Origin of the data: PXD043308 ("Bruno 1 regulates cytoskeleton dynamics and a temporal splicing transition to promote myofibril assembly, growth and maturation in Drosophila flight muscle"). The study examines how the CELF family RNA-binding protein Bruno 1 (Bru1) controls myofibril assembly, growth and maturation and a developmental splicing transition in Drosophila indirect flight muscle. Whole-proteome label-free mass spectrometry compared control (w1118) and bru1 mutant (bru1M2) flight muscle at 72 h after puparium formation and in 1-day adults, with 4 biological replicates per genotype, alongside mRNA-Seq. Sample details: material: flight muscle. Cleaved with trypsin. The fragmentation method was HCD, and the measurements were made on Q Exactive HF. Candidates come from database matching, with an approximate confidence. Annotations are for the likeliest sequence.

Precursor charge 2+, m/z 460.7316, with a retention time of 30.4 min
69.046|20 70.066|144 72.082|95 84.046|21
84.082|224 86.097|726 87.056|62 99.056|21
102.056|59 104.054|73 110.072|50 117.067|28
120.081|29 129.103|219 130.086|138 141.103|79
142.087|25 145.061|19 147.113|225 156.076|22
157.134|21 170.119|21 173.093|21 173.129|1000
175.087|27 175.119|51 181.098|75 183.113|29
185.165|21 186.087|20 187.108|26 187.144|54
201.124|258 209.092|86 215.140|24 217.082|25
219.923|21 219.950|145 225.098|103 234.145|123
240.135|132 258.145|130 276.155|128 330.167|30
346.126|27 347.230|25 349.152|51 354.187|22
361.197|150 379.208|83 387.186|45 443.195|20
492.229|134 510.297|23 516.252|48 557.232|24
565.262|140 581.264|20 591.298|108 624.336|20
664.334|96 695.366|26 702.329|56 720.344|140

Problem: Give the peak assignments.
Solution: 147.113 is y1 +K, 276.155 is y2 +E, 492.229 is y4 +SE, 591.298 is y5 +V, 720.344 is y6 +E, 201.124 is b2 +SL, 330.167 is b3 +E, 129.103 is y1-H2O, 130.086 is y1-NH3, 258.145 is y2-H2O, 387.186 is y3-H2O, 702.329 is y6-H2O, 183.113 is b2-H2O, 173.129 is a2, 187.108 is VS internal, 217.082 is SE internal, 346.126 is SEE internal, 72.082 is imm(V), 84.046 is imm(E-H2O), 84.082 is imm(K-NH3), 86.097 is imm(L/I), 102.056 is imm(E)

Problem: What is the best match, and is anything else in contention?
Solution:
1. SLEVSEEK (0.99)

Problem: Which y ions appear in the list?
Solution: y1, y2, y4, y5 and y6.

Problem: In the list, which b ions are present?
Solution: b2 and b3.

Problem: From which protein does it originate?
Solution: Tropomyosin-2 (Tm2, P09491), residues 206 to 213; the same sequence is also encoded elsewhere (other genes: 4).

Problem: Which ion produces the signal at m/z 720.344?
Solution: mz=720.344; ion=y6; description=the last 6 residues (EVSEEK), charge 1+